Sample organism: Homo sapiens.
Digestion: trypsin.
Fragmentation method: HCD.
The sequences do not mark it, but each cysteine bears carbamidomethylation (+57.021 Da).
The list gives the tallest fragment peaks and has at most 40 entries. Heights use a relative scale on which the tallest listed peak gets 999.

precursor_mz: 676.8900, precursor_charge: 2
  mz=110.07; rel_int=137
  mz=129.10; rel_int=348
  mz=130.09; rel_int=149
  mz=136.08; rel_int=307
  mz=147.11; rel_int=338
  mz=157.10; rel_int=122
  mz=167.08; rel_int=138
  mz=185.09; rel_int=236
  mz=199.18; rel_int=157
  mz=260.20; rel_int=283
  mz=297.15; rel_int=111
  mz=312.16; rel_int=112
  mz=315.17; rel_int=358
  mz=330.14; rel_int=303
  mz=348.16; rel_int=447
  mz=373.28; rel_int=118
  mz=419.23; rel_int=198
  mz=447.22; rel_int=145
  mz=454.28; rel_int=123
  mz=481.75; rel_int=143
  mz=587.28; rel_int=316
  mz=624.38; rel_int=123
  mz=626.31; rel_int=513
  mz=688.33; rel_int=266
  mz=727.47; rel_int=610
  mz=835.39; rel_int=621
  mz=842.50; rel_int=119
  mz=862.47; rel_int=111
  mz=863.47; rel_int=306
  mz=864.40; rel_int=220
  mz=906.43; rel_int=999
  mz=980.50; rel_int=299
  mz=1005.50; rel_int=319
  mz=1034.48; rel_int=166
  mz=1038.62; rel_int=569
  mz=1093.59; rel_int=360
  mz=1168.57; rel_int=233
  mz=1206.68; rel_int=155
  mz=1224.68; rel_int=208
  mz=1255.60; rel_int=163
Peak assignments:
129.10,y1-H2O
130.09,y1-NH3
147.11,y1
260.20,y2
297.15,b3-H2O
312.16,PVD internal
315.17,b3
373.28,y3
481.75,b10-H2O++
626.31,b6
727.47,y7
842.50,y8
980.50,b10
1038.62,y10
1093.59,b11
1206.68,b12
1224.68,y12
Candidate: KGQ(deam)PVDPASVLLK, near certain
Modifications: deamidation on Q3; Matched intensity: 44%; Species: Homo sapiens; Measured neutral mass: 1351.765 Da